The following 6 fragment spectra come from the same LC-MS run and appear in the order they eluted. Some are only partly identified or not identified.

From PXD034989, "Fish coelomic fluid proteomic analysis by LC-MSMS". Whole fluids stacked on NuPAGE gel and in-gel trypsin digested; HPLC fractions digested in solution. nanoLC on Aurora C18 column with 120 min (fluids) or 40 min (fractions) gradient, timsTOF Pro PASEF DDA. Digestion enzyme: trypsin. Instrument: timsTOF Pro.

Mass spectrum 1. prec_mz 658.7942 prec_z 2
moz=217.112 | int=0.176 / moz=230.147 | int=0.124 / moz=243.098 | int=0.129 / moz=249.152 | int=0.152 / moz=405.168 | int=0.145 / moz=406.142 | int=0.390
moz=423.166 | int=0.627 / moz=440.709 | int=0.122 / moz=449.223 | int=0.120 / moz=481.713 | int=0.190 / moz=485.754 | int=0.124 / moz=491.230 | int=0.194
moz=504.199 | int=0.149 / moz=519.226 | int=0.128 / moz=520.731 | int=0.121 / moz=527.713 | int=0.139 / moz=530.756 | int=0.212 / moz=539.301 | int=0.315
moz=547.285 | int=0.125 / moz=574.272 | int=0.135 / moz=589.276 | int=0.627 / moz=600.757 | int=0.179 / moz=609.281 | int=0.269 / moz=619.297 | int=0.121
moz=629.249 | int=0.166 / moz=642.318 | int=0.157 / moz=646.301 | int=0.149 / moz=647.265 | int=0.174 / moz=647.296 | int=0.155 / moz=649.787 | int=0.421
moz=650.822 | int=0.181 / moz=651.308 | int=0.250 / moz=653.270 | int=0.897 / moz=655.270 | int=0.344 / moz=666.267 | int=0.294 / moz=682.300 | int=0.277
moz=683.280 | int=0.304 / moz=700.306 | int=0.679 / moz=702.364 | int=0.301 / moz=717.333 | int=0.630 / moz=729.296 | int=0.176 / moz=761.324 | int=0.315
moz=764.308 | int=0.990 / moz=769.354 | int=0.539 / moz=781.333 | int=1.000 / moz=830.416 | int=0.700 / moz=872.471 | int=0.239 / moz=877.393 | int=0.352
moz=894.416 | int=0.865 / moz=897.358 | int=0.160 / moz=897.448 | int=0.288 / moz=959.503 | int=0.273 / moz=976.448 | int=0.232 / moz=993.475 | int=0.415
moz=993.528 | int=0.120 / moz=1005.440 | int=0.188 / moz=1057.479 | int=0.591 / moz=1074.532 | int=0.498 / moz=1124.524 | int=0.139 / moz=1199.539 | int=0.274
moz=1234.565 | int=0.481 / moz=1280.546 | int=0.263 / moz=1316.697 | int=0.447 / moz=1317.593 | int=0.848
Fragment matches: 781.333: y6+ | 764.308: y6-NH3+ | 653.270: y5+ | 894.416: y7+ | 830.416: y7-CH4SO+ | 717.333: y6-CH4SO+ | 423.166: b3+ | 589.276: y5-CH4SO+ | 1057.479: y8+ | 649.787: precursor-H2O++ | 993.475: y8-CH4SO+ | 406.142: b3-NH3+ | 877.393: y7-NH3+ | 646.301: b5-H2O+ | 1124.524: y9-CH4SO+ | 519.226: b4-NH3+ | 520.731: y8-NH3++
Top hit: QMYLQMNNM[Oxidation]K (0.55); alternatively QMYLQM[Oxidation]NNMK (0.35)

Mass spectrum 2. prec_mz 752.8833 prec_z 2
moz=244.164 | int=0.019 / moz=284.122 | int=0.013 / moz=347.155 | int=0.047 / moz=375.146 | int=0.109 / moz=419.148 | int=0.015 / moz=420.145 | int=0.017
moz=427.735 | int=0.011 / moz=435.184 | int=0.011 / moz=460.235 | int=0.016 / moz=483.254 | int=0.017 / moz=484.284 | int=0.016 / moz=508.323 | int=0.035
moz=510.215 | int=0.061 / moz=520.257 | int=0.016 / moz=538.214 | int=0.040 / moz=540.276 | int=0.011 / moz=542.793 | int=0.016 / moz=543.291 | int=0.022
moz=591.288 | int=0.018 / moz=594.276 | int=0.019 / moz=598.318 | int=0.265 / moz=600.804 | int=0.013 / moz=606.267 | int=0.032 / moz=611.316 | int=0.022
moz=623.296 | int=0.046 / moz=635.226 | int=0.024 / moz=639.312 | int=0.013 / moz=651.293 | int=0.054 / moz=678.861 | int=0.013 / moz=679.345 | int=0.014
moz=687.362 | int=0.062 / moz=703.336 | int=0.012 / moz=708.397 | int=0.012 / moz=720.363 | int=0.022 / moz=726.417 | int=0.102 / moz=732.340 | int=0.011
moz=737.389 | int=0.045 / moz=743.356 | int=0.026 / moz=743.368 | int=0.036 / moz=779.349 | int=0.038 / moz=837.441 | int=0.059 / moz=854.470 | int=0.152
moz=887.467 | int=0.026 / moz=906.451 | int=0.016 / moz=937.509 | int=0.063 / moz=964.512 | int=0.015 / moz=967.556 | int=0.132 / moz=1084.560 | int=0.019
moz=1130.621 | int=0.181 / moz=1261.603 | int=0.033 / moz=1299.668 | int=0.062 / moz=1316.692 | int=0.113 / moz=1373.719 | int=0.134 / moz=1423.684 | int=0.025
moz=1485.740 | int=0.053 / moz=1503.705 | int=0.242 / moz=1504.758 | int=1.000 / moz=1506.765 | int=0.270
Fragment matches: 1504.758: precursor+ | 598.318: y6+ | 1130.621: y10+ | 854.470: y8+ | 1373.719: y12+ | 967.556: y9+ | 1316.692: y11+ | 375.146: b3+ | 726.417: y7+ | 687.362: y12++ | 1299.668: y11-NH3+ | 510.215: a4+ | 837.441: y8-NH3+ | 651.293: b5+ | 347.155: a3+ | 623.296: a5+ | 538.214: b4+ | 779.349: b6+ | 1261.603: b11+ | 244.164: y2+ | 591.288: int(WYLQ) | 483.254: y5-H2O+ | 520.257: int(GWYL) | 484.284: y9++ | 284.122: int(PGE) | 678.861: y12-NH3++ | 708.397: y7-H2O+ | 427.735: y8++
Top hit: MGWYLQKPGEAPK (0.99)
Mass error: -1.6 ppm | Bonds covered: 8 of 12 | Residues the ladder does not order: P8-A11, P12-K13

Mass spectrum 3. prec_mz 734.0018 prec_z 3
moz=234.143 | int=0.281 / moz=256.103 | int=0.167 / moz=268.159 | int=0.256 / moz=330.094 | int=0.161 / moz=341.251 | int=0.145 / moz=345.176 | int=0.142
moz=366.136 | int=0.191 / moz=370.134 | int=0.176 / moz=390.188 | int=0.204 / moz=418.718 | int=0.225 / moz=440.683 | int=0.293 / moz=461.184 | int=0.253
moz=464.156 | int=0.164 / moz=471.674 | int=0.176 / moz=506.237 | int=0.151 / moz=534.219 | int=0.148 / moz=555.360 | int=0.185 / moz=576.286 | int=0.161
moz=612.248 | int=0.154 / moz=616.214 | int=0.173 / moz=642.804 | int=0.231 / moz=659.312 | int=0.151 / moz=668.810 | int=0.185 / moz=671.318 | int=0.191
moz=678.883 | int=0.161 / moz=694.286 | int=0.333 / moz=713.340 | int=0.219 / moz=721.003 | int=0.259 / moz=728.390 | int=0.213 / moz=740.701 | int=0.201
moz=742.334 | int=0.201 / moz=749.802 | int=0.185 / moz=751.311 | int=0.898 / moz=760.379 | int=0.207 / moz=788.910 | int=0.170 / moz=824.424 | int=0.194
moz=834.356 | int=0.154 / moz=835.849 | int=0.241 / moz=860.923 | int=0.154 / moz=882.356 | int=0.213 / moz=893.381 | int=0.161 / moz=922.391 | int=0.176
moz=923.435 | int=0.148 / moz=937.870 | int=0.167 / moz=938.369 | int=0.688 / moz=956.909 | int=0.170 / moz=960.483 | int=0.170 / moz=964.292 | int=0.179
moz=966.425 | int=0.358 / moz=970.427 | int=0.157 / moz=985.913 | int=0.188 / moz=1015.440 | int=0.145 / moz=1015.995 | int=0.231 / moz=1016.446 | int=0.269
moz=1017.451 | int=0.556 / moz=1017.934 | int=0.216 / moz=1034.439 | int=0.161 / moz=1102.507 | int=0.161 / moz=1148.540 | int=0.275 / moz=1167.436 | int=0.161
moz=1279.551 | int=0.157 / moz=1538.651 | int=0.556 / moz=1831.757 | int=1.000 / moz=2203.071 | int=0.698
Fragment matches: 1831.757: y16+ | 751.311: y7+ | 694.286: y6+ | 234.143: y2+ | 1148.540: b10+ | 461.184: y9-H2O++ | 882.356: y8+ | 956.909: y17-H2O++ | 1034.439: y10-H2O+ | 1015.440: y18++ | 345.176: y3-H2O+
Top hit: AVVVYEKEDDLGMGSDEESK (0.90)
Mass error: -2.4 ppm | Bonds covered: 7 of 19 | From protein: Extracellular superoxide dismutase [Cu-Zn]-like (LOC109074296, A0A9Q9YBD9) | Residues the ladder does not order: A1-V2, Y5-D10, L11-G12, S15-E18, S19-K20

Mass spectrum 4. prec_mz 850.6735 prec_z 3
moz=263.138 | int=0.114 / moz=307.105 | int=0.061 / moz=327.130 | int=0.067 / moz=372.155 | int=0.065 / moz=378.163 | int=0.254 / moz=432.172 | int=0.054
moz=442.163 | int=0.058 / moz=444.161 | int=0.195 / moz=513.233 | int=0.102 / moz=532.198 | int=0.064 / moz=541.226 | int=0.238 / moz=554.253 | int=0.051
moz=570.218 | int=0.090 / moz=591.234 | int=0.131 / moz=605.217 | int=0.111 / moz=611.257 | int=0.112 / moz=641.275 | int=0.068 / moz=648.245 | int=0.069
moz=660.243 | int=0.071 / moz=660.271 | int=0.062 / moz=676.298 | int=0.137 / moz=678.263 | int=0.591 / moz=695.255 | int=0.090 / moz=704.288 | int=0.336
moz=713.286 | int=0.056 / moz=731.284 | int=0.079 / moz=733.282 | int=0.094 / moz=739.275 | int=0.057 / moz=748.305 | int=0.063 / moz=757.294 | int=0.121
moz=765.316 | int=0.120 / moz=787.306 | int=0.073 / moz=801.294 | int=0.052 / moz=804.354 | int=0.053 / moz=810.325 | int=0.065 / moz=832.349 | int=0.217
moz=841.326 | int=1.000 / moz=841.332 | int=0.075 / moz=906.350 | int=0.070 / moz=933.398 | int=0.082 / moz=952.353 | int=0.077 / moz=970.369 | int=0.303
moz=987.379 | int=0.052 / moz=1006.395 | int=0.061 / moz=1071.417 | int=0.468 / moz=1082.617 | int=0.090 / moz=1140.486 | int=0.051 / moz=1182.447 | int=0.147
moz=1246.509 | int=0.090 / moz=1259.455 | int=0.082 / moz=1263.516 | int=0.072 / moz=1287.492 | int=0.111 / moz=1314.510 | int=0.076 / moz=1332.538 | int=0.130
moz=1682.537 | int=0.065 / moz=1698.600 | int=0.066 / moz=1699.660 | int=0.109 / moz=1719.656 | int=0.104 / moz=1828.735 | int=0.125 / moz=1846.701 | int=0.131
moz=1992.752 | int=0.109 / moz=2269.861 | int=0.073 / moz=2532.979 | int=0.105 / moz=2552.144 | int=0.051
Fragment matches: 678.263: y5+ | 1071.417: y8+ | 704.288: b5+ | 970.369: y7+ | 378.163: b3+ | 541.226: b4+ | 832.349: b6+ | 444.161: y3+ | 1182.447: y9-H2O+ | 676.298: a5+ | 591.234: y4+ | 1846.701: y15+ | 1332.538: b11-H2O+ | 263.138: b2+ | 1287.492: y10+ | 1992.752: y16-NH3+ | 513.233: a4+ | 570.218: int(DYYQ) | 933.398: b7+ | 952.353: y7-H2O+ | 841.332: y6+ | 2269.861: y18-H2O+ | 1263.516: b10+ | 660.243: y5-H2O+ | 327.130: int(YY) | 532.198: int(SFHC[Carbamidomethyl]) | 307.105: y2+ | 432.172: int(QTSD) | 804.354: a6+
Top hit: VYDYYQTSDQSETEYSFHC[Carbamidomethyl]Q (0.99)
Mass error: +0.8 ppm | Bonds covered: 14 of 19 | Residues the ladder does not order: V1-Y2, S8-Q10, S11-E12, C19-Q20

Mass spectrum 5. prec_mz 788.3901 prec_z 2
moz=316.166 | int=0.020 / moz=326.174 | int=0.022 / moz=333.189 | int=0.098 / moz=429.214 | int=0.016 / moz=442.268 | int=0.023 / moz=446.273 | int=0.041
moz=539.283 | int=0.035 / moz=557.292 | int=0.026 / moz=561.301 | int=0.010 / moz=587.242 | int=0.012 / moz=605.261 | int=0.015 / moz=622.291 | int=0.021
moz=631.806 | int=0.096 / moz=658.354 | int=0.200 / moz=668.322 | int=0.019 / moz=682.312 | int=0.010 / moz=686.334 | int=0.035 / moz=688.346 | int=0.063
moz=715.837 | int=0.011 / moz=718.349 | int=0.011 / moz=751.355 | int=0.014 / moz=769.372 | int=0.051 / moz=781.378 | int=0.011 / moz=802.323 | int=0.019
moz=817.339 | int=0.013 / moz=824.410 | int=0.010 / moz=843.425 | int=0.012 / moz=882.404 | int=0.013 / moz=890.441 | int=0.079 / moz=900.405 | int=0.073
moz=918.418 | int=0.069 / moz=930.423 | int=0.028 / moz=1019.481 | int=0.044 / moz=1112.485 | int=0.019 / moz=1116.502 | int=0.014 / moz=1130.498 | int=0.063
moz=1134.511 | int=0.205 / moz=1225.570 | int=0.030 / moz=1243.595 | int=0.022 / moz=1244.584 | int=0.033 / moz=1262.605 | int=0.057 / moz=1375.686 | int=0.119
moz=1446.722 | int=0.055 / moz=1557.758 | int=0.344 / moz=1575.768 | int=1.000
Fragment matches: 1575.768: precursor+ | 1134.511: y9+ | 658.354: y5+ | 1375.686: y11+ | 333.189: y2+ | 631.806: y10++ | 890.441: y7+ | 900.405: b8-H2O+ | 918.418: b8+ | 1130.498: b10+ | 688.346: y11++ | 1262.605: y10+ | 1446.722: y12+ | 769.372: b7-H2O+ | 1019.481: y8+ | 446.273: y3+ | 539.283: b5-H2O+ | 686.334: b6+ | 1244.584: y10-H2O+ | 1225.570: b11-H2O+ | 557.292: b5+ | 442.268: b4+ | 1243.595: b11+ | 622.291: b11++ | 316.166: y2-NH3+ | 1112.485: b10-H2O+ | 668.322: b6-H2O+ | 1116.502: y9-H2O+ | 561.301: y4+
Top hit: EALKDETMPDIWK (0.99)
Mass error: +0.4 ppm | Bonds covered: 10 of 12 | Residues the ladder does not order: T7-M8, W12-K13

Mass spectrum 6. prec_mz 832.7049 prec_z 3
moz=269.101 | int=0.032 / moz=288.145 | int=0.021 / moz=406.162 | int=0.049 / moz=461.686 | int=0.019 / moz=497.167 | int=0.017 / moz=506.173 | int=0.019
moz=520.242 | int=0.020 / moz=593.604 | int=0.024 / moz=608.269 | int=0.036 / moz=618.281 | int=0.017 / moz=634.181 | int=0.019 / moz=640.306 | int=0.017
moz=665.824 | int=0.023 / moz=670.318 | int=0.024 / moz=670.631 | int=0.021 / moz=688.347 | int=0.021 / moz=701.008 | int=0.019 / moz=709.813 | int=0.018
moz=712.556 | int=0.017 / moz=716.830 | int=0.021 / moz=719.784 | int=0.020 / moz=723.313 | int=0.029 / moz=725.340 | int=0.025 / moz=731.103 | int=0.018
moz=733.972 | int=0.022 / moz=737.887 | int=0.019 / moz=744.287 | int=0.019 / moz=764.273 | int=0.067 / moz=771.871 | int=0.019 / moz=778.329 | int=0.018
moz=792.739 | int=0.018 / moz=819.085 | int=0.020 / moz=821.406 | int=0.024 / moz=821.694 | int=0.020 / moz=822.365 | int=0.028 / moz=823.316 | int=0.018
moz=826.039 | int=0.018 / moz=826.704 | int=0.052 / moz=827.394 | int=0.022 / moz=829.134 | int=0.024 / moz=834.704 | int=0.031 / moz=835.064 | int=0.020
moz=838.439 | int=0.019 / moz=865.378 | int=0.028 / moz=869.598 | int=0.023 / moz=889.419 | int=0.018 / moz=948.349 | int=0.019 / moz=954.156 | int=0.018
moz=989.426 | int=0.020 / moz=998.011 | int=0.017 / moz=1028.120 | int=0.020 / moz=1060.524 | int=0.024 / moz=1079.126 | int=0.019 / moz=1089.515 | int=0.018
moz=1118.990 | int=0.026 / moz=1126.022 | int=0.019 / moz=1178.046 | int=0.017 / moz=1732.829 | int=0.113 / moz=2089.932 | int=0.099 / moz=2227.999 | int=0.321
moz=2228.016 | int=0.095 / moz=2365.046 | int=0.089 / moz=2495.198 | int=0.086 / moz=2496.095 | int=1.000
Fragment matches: 2496.095: precursor+ | 2227.999: y18+ | 1732.829: y14+ | 2365.046: y19+ | 764.273: b6+ | 826.704: precursor-H2O+++ | 406.162: b3+ | 269.101: b2+ | 725.340: y11++ | 1060.524: y8+ | 716.830: y11-NH3++ | 948.349: b8+
Top hit: MHHQDDPSVHDHIYFFLDDK (0.90)
Mass error: -1.4 ppm | Bonds covered: 7 of 19 | Residues the ladder does not order: Q4-D6, P7-S8, H10-H12, I13-K20